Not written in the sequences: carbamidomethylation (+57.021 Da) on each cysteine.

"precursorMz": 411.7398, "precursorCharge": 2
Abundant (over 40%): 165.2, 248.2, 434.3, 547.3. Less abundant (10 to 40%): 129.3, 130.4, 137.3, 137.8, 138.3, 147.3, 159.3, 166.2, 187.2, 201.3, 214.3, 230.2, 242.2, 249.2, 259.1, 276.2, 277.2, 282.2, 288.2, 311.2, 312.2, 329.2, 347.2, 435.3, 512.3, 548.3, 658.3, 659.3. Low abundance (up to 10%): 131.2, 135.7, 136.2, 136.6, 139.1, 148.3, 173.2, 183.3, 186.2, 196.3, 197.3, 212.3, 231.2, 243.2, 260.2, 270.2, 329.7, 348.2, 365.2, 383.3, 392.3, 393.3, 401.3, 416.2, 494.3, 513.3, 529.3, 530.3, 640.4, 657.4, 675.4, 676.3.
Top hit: FQISVTK 99%
Molecular formula: C38H63N9O11 | Calculated monoisotopic mass: 821.4647 Da | Intensity explained: 42% | From protein: Phycobilisome linker polypeptide (Tery_4105, Q10XB1) | Position in protein: 205-211 | Observed mass: 821.465 Da
Assignments: y2 (248.2), b2-NH3 (259.1), b2 (276.2), y3-H2O or y6-H2O 2+ (329.2), y3 (347.2), y4-H2O (416.2), y4 (434.3), y4 iso1 (435.3), y5-H2O (529.3), y5 (547.3), y5 iso1 (548.3), y6-H2O (657.4), b6-H2O (658.3), y6 (675.4), b6 (676.3)

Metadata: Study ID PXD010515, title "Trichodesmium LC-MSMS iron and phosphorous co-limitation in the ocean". Sample origin: Trichodesmium erythraeum IMS101. Recorded for this sample: strain: IMS101. The digesting enzyme was trypsin. For these measurements the instrument was Orbitrap Fusion. Fragments were measured at unit resolution, so match them within 0.5 m/z.